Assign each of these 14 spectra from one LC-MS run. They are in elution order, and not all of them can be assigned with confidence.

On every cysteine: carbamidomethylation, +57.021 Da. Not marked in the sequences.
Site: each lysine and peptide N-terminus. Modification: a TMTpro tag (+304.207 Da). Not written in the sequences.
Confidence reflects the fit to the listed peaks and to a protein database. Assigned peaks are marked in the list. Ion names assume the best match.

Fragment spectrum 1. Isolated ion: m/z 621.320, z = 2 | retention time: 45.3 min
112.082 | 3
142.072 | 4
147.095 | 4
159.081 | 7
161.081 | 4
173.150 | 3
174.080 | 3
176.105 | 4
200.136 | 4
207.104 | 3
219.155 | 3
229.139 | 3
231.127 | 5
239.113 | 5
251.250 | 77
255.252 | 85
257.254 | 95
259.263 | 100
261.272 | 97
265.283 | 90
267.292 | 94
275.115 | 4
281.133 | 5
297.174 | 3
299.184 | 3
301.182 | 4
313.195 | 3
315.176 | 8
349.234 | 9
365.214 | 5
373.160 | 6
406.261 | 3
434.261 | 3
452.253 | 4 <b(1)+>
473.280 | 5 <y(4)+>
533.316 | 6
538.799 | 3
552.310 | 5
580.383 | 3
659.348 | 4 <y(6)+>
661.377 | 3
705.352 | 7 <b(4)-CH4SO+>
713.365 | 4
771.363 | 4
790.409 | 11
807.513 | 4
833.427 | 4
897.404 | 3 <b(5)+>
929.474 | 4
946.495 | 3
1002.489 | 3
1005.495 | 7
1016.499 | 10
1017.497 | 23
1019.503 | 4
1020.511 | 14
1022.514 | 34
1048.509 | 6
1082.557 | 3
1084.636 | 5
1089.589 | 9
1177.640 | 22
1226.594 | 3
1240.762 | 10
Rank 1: M(+15.99)MGEQVAR [fairly confident]
Bond coverage: 4 of 7
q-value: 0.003
Precursor neutral mass: 1240.625 Da

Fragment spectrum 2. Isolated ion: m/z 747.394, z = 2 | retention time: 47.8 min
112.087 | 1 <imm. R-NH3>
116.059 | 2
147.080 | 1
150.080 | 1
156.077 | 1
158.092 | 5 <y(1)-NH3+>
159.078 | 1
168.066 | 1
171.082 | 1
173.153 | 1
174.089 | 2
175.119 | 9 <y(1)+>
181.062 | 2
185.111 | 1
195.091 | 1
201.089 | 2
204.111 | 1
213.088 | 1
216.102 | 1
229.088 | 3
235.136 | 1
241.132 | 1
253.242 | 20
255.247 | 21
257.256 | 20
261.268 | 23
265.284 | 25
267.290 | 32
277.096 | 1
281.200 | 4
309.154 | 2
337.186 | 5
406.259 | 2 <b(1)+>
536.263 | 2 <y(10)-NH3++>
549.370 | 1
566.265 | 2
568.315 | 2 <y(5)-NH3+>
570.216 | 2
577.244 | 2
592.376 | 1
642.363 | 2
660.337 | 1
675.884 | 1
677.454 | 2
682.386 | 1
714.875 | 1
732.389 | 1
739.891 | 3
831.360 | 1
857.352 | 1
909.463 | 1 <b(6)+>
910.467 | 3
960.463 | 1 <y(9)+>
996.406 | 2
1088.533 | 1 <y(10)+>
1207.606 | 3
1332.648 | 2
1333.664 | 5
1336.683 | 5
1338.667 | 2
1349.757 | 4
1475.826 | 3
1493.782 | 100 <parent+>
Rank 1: TQSSSNPAELR [fairly confident]
Bond coverage: 4 of 10
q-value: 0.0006
Precursor neutral mass: 1492.773 Da

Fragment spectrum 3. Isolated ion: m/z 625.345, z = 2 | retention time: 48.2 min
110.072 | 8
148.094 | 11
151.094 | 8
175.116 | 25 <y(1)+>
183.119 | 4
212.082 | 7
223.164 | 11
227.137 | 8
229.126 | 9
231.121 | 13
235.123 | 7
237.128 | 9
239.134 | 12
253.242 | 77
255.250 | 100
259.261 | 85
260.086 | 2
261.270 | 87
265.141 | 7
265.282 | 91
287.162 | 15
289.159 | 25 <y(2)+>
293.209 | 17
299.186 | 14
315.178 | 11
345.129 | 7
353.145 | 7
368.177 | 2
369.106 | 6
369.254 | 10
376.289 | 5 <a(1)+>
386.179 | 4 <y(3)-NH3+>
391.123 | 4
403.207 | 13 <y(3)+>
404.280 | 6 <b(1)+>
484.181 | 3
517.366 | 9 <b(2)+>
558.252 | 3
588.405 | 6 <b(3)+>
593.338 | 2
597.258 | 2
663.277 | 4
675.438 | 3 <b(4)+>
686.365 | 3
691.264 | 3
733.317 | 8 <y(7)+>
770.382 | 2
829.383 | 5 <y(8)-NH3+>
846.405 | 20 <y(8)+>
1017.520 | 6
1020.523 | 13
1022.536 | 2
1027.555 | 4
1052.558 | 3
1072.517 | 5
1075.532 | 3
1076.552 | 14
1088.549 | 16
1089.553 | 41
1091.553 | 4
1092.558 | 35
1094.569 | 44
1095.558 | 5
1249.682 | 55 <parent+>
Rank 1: VLASGDNNR [fairly confident]
Bond coverage: 7 of 8
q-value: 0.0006
Precursor neutral mass: 1248.675 Da

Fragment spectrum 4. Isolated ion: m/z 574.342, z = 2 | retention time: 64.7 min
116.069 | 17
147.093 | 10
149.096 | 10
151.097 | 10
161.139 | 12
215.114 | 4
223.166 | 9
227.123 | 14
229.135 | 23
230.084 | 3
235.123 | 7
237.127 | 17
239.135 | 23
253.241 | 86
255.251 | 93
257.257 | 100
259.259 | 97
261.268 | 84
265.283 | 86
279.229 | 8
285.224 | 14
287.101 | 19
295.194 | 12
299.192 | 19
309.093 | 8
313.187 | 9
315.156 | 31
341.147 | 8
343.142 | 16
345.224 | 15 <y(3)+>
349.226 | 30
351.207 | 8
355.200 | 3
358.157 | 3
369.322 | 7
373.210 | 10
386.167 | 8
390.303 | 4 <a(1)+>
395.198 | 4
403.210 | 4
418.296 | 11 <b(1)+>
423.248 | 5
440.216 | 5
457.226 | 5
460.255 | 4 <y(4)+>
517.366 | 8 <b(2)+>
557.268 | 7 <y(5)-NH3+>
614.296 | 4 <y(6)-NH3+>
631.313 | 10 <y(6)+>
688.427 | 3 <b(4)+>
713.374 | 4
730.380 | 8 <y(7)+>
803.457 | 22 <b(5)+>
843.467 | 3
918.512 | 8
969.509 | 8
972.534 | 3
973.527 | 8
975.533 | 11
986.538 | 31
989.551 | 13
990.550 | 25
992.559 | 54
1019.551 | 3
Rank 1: LVGNDVAR [fairly confident]
Bond coverage: 4 of 7
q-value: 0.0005
Precursor neutral mass: 1146.669 Da

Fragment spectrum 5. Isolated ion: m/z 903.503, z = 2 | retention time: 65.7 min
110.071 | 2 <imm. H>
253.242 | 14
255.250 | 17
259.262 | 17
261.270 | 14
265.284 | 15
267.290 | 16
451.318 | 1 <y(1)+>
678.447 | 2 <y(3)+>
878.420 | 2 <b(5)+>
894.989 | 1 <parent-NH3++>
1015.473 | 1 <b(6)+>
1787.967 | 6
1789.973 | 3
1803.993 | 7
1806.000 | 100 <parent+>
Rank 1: TENNDHINLK [fairly confident]
Bond coverage: 4 of 9
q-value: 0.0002
Precursor neutral mass: 1804.991 Da

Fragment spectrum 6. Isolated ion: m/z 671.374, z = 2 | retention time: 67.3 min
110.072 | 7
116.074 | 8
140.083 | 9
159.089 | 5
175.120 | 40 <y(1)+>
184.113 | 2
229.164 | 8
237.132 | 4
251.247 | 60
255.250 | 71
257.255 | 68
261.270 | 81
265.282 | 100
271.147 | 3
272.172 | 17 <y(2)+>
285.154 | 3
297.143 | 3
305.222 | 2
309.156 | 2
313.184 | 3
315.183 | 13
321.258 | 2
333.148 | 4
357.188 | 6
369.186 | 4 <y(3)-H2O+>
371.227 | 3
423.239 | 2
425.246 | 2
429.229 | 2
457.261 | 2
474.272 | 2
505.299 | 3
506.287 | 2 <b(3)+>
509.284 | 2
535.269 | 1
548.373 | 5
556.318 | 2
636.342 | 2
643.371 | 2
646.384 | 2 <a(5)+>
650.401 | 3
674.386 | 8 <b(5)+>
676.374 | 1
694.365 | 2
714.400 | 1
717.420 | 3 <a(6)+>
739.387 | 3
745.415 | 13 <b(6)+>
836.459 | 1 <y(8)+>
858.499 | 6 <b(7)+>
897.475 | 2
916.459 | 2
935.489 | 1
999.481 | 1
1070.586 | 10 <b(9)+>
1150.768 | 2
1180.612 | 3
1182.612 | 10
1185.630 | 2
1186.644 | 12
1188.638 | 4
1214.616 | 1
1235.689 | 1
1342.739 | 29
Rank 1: SGGPAAIPDPR [fairly confident]
Bond coverage: 6 of 10
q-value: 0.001
Precursor neutral mass: 1340.733 Da

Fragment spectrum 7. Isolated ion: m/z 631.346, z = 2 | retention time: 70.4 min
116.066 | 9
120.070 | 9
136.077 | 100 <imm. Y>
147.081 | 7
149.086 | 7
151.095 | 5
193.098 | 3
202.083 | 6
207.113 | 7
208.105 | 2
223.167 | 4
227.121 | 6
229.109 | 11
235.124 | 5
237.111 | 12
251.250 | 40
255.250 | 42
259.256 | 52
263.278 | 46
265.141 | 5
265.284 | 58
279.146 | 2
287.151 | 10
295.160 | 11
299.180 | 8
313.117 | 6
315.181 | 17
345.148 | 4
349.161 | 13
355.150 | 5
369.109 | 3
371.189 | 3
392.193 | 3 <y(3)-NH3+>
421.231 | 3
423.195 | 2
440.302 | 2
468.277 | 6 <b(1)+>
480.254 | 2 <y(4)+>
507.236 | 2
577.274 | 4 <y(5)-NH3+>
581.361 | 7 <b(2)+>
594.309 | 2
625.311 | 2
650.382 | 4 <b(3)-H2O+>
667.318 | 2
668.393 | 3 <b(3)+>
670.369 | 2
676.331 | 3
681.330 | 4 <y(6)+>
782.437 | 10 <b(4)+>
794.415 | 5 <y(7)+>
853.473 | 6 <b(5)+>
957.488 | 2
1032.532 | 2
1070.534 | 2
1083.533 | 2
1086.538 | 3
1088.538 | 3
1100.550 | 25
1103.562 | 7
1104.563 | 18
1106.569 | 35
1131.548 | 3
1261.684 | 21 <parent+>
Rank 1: YLSNAYAR [confident]
Bond coverage: 5 of 7
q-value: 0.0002
Precursor neutral mass: 1260.677 Da

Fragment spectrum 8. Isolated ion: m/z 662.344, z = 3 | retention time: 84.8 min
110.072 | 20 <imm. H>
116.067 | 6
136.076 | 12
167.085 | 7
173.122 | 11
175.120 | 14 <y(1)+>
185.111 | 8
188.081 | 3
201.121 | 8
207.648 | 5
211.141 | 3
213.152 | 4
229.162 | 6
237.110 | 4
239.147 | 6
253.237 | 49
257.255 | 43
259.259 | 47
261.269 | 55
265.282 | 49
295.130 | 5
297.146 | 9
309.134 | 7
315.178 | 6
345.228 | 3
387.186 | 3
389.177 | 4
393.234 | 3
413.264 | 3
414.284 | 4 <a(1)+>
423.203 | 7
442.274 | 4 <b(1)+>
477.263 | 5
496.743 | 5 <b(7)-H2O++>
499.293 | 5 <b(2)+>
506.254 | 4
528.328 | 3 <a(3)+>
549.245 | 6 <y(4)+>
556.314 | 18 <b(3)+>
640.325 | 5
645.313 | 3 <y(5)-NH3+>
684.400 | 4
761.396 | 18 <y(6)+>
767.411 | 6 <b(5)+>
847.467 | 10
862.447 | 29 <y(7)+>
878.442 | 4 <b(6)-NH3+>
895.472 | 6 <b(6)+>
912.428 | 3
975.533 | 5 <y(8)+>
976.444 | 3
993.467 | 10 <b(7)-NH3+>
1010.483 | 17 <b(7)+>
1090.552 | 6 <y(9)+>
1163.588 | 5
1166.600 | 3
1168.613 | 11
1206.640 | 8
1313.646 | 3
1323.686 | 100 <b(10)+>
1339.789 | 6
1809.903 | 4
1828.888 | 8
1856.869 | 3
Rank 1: HGGPNQDLTVLEMNR [confident]
Bond coverage: 11 of 14
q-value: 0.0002
Precursor neutral mass: 1984.010 Da

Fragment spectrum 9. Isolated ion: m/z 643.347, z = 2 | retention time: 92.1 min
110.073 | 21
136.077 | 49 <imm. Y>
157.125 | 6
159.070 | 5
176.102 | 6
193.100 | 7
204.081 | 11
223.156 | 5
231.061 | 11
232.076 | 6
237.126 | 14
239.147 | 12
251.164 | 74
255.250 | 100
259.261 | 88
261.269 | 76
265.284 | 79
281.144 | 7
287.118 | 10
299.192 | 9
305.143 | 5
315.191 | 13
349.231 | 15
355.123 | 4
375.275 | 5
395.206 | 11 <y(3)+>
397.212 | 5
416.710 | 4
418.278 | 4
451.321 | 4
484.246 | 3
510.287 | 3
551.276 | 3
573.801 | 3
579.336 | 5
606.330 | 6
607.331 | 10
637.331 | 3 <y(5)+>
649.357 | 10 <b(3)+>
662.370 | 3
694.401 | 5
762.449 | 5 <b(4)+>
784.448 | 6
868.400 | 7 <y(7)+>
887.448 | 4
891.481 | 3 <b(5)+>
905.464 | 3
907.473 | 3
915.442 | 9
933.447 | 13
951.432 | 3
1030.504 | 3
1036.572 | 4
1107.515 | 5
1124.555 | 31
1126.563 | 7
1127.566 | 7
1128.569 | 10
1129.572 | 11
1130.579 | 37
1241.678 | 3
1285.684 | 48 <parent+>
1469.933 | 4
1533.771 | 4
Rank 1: ICALEGYR [fairly confident]
Bond coverage: 4 of 7
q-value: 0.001
Precursor neutral mass: 1284.679 Da

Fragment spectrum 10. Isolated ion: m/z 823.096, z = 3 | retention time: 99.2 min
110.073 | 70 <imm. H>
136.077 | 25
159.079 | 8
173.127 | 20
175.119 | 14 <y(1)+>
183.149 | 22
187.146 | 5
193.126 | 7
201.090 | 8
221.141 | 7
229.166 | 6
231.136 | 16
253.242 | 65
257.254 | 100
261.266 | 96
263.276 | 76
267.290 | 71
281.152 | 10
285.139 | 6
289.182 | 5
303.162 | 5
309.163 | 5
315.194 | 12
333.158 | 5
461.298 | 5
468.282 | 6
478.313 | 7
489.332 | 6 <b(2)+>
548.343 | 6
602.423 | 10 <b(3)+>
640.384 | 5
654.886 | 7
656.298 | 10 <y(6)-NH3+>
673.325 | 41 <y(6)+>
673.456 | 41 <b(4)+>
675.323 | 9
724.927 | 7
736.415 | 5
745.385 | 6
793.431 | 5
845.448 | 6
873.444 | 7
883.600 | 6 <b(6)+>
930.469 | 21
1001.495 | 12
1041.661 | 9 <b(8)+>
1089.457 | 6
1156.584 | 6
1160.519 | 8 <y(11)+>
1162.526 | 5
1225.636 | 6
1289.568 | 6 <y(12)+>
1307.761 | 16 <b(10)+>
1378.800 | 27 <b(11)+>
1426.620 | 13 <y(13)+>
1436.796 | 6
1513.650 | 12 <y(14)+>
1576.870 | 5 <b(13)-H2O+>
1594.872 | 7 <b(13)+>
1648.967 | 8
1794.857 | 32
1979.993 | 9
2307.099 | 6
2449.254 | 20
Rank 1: ALLAPLASHEASEAEPGSQER [confident]
Bond coverage: 12 of 20
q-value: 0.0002
Precursor neutral mass: 2466.266 Da

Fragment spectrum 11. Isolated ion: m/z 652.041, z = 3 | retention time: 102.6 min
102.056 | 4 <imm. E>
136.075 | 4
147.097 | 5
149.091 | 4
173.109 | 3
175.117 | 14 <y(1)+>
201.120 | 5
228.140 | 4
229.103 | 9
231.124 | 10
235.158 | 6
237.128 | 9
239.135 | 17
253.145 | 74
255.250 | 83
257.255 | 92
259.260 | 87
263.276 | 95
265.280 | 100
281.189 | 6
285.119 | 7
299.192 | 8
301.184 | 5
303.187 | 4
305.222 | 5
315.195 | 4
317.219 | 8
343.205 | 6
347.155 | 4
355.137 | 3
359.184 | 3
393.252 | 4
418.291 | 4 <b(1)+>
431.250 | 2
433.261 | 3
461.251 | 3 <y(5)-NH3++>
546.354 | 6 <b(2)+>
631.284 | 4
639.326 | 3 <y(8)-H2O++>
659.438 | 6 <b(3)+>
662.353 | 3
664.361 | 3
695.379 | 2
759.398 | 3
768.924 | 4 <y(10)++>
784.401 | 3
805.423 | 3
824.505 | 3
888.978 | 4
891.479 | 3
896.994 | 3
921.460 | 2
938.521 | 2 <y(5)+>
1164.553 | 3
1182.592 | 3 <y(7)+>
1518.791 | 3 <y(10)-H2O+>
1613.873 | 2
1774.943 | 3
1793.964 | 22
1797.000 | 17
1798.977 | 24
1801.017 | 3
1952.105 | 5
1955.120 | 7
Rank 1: LQLLEDDKESR [fairly confident]
Bond coverage: 6 of 10
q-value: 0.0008
Precursor neutral mass: 1953.101 Da

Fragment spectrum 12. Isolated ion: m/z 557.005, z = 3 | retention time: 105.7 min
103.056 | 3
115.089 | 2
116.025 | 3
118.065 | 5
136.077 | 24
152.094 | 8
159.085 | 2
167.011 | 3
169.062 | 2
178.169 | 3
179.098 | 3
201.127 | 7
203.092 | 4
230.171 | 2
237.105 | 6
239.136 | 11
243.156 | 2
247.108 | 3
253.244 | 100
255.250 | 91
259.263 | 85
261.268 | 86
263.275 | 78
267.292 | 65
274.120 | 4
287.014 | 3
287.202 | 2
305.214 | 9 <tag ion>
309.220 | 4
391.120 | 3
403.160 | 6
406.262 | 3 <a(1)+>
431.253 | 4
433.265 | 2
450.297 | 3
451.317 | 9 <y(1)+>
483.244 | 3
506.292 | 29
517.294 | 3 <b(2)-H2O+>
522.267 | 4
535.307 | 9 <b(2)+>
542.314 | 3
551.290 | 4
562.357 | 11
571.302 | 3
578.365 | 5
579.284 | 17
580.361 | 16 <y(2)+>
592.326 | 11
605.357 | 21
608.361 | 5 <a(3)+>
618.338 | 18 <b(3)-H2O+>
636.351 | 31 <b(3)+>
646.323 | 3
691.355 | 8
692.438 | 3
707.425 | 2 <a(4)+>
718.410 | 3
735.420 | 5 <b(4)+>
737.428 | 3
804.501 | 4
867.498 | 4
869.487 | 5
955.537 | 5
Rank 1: ETTVLQLEK [fairly confident]
Bond coverage: 5 of 8
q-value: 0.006
Precursor neutral mass: 1667.993 Da

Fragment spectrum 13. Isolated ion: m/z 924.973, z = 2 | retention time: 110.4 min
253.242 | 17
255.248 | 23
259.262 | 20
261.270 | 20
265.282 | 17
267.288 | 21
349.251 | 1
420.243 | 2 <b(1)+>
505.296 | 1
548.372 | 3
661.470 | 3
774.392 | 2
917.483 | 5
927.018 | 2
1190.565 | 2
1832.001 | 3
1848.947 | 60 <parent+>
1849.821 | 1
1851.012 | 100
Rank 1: DPECVNNLLEVSR [tentative]
Precursor neutral mass: 1847.931 Da

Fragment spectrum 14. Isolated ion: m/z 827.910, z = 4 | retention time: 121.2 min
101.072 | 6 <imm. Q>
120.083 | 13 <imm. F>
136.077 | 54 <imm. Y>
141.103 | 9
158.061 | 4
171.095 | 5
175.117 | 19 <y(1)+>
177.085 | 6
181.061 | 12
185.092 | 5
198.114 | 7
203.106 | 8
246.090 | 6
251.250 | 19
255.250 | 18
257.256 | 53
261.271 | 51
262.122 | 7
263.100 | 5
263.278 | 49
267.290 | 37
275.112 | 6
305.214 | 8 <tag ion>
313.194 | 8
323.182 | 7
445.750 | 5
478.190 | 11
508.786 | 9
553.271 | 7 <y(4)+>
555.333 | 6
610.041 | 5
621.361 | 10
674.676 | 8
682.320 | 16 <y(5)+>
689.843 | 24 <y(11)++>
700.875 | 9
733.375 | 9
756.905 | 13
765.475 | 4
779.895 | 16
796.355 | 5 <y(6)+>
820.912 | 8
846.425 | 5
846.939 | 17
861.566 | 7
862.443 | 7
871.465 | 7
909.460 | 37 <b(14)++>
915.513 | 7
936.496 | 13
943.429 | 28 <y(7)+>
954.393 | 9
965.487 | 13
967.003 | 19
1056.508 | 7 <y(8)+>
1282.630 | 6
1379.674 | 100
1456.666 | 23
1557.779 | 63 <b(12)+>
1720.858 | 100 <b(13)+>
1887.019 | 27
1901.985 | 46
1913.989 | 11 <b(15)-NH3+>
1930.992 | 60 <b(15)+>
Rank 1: ENVPEDSRPATGYPLPPQIFNESQYR [fairly confident]
Bond coverage: 10 of 25
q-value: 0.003
Precursor neutral mass: 3307.611 Da

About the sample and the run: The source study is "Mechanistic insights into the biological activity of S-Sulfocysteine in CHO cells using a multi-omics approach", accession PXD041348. The origin of the sample is Cricetulus griseus. Conditions of this sample: run type: fraction series; strain: CHO-K1 GS; material: cells; extract: tryptic peptides, high pH reversed-phase fraction; fraction: fraction 2. Enzyme used for proteolysis: trypsin. Source instrument: timsTOF Pro.